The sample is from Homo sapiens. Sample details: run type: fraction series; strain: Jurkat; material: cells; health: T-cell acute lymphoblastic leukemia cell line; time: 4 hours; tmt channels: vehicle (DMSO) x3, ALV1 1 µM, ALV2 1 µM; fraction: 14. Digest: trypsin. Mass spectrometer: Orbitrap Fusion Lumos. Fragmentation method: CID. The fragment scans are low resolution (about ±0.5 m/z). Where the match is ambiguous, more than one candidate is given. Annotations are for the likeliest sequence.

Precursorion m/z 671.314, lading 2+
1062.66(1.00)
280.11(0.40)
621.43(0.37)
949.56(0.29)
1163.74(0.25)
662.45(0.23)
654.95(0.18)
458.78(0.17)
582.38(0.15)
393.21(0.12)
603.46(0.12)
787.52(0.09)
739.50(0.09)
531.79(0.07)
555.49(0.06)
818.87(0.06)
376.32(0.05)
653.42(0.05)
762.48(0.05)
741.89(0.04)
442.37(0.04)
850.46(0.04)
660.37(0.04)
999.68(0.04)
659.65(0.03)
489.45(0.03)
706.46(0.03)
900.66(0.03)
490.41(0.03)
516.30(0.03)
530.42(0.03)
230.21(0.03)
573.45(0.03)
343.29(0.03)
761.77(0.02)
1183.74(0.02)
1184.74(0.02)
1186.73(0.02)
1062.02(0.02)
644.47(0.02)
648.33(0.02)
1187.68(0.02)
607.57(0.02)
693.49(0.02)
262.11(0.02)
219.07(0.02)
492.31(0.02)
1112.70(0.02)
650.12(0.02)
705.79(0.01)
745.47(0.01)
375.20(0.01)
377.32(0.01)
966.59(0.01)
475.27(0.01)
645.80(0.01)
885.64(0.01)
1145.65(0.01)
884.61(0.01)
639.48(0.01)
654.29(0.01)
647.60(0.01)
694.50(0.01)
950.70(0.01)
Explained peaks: 280.11: y2+, 393.21: y3+, 621.43: b3+, 949.56: b6+, 1062.66: b7+, 1163.74: b8+, 603.46: b3-H2O+, 662.45: prec-H2O++, 950.70: b6+ iso1
Best hit: [+229.1629]-FDENDVITC[+57.0215], secure
Modified residues: a TMT 6/10/11-plex tag on the N-terminus and carbamidomethylation on C9 | Elemental formula: C54[13C]4H89N12[15N]O21S | Bond coverage: 4 of 8 | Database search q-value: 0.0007 | Species: Homo sapiens | Observed mass: 1340.613 Da | Peptide ends: one end was not made by the enzyme | Stretches of unproven order: F1-E3, N4-V6